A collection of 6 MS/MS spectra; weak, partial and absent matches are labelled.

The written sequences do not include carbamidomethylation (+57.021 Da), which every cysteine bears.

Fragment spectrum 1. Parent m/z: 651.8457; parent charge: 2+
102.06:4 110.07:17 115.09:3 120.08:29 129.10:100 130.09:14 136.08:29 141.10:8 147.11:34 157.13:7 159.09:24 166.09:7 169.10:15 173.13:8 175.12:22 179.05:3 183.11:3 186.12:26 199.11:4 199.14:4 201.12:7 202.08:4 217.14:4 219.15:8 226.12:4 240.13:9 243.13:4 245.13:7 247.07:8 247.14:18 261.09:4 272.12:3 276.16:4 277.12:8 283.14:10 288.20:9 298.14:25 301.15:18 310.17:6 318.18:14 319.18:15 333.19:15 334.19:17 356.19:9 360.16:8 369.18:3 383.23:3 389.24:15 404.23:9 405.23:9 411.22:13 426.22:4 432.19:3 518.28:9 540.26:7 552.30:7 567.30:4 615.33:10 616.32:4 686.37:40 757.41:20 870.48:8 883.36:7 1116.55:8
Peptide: GKDMLAPAELEK picked at isotope +1 (high)
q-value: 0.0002
Protein: Glutathione S-transferase (NCU05706, Q7SBN2)
Order taken from the database: G1-K2, P7-A8
Peak assignments:
imm(E)	102.06
y1-H2O	129.10
y1-NH3	130.09
y1	147.11
b2-NH3	169.10
b2	186.12
int(APA)	240.13
y2	276.16
b3-H2O	283.14
int(PAE)	298.14
b3	301.15
int(DML)	360.16
int(APAE)	369.18
y3	389.24
int(PAEL)	411.22
b4	432.19
y4	518.28
b6	616.32
y6	686.37
y7	757.41
y10	1116.55

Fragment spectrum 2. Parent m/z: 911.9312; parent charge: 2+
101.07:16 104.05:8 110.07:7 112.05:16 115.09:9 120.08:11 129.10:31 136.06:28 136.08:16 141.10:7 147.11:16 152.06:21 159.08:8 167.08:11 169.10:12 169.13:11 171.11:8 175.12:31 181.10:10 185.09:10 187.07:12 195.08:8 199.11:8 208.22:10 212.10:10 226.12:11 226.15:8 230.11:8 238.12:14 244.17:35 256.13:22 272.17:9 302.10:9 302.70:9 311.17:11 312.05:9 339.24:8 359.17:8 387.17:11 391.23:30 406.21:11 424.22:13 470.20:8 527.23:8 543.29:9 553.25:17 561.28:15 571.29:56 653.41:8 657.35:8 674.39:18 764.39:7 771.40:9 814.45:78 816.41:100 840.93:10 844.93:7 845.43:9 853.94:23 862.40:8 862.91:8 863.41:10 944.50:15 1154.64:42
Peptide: PTGMTT(+79.97)PLKPSAPAMSR (medium) or PTGMT(+79.97)TPLKPSAPAMSR (very low)
Protein: Uncharacterized protein (NCU06851, Q1K8K3)
Peak assignments for the leading candidate:
imm(M)	104.05
a2	171.11
y1	175.12
b2-H2O	181.10
b2	199.11
b3-H2O	238.12
b3	256.13
int(PLK)	339.24
a4	359.17
b4	387.17
int(PSAPA)	424.22
b5-H2O	470.20
y5	561.28
y8	816.41
y16^2+	863.41
y9	944.50
y11	1154.64

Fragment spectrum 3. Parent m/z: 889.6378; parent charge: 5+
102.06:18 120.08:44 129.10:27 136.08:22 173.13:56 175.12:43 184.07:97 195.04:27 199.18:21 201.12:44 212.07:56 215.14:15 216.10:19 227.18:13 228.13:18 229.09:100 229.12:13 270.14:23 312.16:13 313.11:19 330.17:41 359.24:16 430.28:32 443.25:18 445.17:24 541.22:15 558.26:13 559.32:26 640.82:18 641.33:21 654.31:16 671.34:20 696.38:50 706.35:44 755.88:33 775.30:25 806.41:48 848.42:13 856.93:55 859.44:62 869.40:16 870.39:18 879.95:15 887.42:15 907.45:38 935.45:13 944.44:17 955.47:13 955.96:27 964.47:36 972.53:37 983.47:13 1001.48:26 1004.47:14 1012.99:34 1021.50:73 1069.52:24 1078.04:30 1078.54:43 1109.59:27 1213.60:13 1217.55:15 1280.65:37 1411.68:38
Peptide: NNTDLLSEILADKSDEEISSLLNNTTTVMGNHLYHEAALR picked at isotope +2 (fairly high) or NNTDLLSEILADKSDEEISSLLN(+0.98)NTTTVMGNHLYHEAALR picked at isotope +1 (very low)
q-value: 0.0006
Protein: Uncharacterized protein (NCU00571, Q7SF79)
Order taken from the database: T3-D4, S7-E8, I9-E17, I18-L21, G30-N31, A38-L39
Peak assignments for the leading candidate:
imm(E)	102.06
imm(Y)	136.08
int(LS-CO)	173.13
y1	175.12
int(LL-CO)	199.18
int(LS)	201.12
b2-NH3	212.07
int(NT)	216.10
int(LL)	227.18
int(LN)	228.13
b2	229.09
int(DL)	229.12
b3-NH3	313.11
y3	359.24
y4	430.28
b4	445.17
b5-NH3	541.22
y5	559.32
y11^2+	640.82
y11^2+ M+1	641.33
b6-NH3	654.31
b6	671.34
y6	696.38
y12^2+	706.35
y13^2+	755.88
y14^2+	806.41
y15-NH3^2+	848.42
y15^2+	856.93
y7	859.44
b8-H2O	869.40
b8-NH3	870.39
b8	887.42
y16^2+	907.45
b17-H2O^2+	935.45
b17^2+	944.44
y17-H2O^2+	955.47
y17-NH3^2+	955.96
y17^2+	964.47
y8	972.53
b9-NH3	983.47
y18-NH3^2+	1012.99
y18^2+	1021.50
y19-NH3^2+	1069.52
y19^2+	1078.04
y19^2+ M+1	1078.54
y9	1109.59
y11	1280.65
y12	1411.68

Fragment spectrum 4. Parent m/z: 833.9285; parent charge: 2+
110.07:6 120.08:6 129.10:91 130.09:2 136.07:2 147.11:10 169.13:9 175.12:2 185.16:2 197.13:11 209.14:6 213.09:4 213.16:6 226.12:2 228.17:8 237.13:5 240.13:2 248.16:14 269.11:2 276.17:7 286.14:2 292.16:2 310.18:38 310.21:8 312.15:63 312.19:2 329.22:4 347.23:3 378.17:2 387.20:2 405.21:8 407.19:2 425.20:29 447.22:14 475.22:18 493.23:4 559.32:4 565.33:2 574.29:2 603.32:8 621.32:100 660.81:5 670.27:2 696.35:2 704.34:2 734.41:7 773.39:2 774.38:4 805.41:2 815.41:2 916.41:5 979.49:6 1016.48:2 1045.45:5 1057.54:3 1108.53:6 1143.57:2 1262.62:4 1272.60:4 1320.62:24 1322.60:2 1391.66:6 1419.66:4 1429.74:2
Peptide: unidentified

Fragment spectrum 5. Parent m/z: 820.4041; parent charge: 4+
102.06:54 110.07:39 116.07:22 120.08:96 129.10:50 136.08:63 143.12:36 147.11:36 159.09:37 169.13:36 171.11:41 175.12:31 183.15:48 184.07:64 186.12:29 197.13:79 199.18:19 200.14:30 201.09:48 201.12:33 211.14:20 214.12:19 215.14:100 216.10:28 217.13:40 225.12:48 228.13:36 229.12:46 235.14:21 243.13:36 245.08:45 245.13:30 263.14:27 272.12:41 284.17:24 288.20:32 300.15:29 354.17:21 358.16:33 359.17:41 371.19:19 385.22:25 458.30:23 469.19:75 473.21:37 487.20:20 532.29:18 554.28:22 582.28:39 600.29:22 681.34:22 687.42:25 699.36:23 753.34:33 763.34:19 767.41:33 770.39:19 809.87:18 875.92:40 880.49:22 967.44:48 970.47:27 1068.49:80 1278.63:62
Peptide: ELEDLVAEAVEINTPFNNPITGFCAFTHK picked at isotope +2 (fairly high) or ELEDLVAEAVEIN(+0.98)TPFNNPITGFCAFTHK picked at isotope +1 (very low)
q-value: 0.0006
Protein: homocitrate synthase (lys-5, V5IKX8)
Order taken from the database: E1-L2, E3-D4, E8-A9, V10-T14, P15-N18, P19-I20, G22-A25
Peak assignments for the leading candidate:
a1	102.06
imm(H)	110.07
imm(F)	120.08
y1-H2O	129.10
int(VA-CO)	143.12
y1	147.11
int(VA)	171.11
int(PI-CO)	183.15
int(IN-CO)	200.14
int(AE)	201.09
int(DL-CO)	201.12
int(PI)	211.14
a2	215.14
int(NT)	216.10
int(PF-CO)	217.13
b2-H2O	225.12
int(IN)	228.13
int(DL)	229.12
b2	243.13
int(ED)	245.08
int(PF)	245.13
int(AEA)	272.12
y2	284.17
int(VAE)	300.15
b3-H2O	354.17
int(LED)	358.16
int(PFN)	359.17
int(VAEA)	371.19
y3	385.22
b4-H2O	469.19
int(PFNN)	473.21
b4	487.20
y4	532.29
b5-H2O	582.28
b5	600.29
b6-H2O	681.34
b6	699.36
b7	770.39
y15^2+	875.92
y8	967.44
b9	970.47
y9	1068.49
y11	1278.63

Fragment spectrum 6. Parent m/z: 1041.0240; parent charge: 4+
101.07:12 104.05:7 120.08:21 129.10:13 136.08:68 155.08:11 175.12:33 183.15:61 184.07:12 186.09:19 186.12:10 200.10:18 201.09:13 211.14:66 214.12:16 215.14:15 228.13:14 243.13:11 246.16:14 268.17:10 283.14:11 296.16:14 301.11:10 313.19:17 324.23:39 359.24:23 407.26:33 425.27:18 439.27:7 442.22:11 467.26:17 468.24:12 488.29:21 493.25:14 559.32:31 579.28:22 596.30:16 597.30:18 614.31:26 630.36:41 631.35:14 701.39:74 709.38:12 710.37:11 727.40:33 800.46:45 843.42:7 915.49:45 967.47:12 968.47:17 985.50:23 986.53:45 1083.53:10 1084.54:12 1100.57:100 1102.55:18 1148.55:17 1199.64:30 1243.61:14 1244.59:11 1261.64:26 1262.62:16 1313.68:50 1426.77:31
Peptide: QAIETAISNGYLPILTSMAETDDGQILNVNADVAAAELAR picked at isotope +2 (medium) or QAIETAISNGYLPILTSMAETDDGQ(+0.98)ILNVNADVAAAELAR picked at isotope +1 (very low)
Protein: Protein arg-6, mitochondrial (arg-6, P54898)
Peak assignments for the leading candidate:
a1	101.07
imm(M)	104.05
imm(Y)	136.08
y1	175.12
int(LP-CO)	183.15
int(GQ)	186.09
int(NV-CO)	186.12
b2	200.10
int(AE)	201.09
int(LP)	211.14
int(NV)	214.12
int(LT)	215.14
int(LN)	228.13
int(IE)	243.13
y2	246.16
b3-NH3	296.16
int(DGQ)	301.11
b3	313.19
int(LPI)	324.23
y3	359.24
int(PILT)	425.27
y4	488.29
y5	559.32
b6-H2O	596.30
b6	614.31
y6	630.36
y7	701.39
b7-H2O	709.38
b7-NH3	710.37
b7	727.40
y8	800.46
y9	915.49
b10-NH3	968.47
b10	985.50
y10	986.53
y11	1100.57
y12	1199.64
b12	1261.64
y13	1313.68
y14	1426.77

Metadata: Source organism: Neurospora crassa. Digestion: trypsin. For these measurements the instrument was Q Exactive.